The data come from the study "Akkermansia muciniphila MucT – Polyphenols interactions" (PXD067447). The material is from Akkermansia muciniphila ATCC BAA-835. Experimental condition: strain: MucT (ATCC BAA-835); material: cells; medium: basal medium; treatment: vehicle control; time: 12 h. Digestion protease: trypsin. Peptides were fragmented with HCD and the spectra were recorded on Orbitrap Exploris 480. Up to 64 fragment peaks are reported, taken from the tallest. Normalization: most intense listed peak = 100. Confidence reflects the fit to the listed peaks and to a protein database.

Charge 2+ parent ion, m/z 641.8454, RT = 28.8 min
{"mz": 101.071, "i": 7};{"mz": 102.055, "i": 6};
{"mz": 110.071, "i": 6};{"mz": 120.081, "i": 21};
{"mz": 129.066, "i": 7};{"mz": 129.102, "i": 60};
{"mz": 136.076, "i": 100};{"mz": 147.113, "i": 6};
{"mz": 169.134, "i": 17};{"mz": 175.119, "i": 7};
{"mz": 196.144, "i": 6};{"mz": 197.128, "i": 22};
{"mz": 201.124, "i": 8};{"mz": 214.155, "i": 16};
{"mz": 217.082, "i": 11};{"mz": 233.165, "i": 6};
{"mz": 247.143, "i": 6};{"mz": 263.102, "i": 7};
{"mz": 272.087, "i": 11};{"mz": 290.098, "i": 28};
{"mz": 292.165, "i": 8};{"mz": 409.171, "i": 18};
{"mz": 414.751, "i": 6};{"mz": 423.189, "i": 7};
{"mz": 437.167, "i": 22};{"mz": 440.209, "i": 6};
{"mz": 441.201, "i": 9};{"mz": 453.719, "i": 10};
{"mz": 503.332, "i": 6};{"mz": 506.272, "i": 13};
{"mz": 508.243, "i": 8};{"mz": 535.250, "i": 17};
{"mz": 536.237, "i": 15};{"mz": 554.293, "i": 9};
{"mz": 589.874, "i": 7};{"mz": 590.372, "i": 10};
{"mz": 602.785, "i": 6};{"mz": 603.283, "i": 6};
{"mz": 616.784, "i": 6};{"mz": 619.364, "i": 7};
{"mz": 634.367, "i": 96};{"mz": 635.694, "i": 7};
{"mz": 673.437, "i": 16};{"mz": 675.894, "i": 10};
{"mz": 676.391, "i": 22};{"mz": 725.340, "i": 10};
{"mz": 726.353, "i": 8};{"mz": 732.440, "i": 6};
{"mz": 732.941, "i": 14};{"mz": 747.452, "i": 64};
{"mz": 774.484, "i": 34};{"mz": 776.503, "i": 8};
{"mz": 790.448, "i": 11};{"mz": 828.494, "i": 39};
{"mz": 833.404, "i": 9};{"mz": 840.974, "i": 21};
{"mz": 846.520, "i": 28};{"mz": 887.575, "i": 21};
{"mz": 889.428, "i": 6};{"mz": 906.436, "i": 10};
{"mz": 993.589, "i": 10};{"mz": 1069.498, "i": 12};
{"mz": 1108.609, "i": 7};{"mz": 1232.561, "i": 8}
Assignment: SSDFVLPSFRK (confidence 99%)
Modifications: none
Formula: C59H91N15O17
Theoretical neutral mass: 1281.6717 Da
From protein: Methionine--tRNA ligase (Amuc_2103, B2UPN4)
Taxon: Akkermansia muciniphila
Observed mass: 1281.676 Da
Order taken from the database: P7-S8, F9-R10
What each peak is: 634.367 -> y5 | 747.452 -> y6 | 129.102 -> y1-H2O | 846.520 -> y7 | 290.098 -> b3 | 437.167 -> b4 | 120.081 -> immonium F | 409.171 -> a4 | 536.237 -> b5 | 272.087 -> b3-H2O | 993.589 -> y8 | 833.404 -> b8 | 508.243 -> a5 | 1108.609 -> y9 | 147.113 -> y1